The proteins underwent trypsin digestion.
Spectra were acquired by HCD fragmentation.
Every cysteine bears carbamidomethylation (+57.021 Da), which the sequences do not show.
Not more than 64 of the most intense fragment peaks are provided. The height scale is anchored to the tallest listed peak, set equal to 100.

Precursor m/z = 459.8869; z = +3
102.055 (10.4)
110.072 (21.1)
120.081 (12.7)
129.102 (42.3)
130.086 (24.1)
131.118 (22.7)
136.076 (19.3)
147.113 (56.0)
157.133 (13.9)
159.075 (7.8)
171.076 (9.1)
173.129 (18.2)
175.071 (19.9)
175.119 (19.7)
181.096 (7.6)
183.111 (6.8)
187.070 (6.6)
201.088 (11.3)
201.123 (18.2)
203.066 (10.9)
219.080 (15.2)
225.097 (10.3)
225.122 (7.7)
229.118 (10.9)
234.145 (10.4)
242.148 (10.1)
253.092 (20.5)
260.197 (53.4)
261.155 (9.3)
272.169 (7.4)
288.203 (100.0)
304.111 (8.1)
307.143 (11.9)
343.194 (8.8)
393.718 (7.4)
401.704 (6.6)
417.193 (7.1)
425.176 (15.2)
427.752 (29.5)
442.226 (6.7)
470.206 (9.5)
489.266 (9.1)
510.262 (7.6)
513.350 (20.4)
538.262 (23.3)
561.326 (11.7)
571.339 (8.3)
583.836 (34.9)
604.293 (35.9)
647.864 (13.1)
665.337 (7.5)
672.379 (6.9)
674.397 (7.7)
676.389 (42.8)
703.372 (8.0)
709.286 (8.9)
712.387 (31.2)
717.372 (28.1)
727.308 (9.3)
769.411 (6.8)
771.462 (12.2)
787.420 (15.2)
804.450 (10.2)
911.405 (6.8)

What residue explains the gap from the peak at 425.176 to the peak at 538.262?
The peaks are 113.086 apart, matching leucine or isoleucine (L/I) with residue mass 113.084.

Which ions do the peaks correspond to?
102.055: Imm-E, 110.072: Imm-H, 129.102: y1-H2O, 130.086: y1-NH3, 136.076: Imm-Y, 147.113: y1, 225.097: b2, 307.143: y2, 425.176: b4, 470.206: y3, 538.262: b5, 727.308: y5

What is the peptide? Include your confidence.
  HSAELIEQYCK (99%)

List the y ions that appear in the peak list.
y1, y2, y3 and y5.

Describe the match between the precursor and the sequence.
The theoretical value, m/z 459.8871, yields a relative error of -0.4 ppm.

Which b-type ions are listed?
b2, b4 and b5.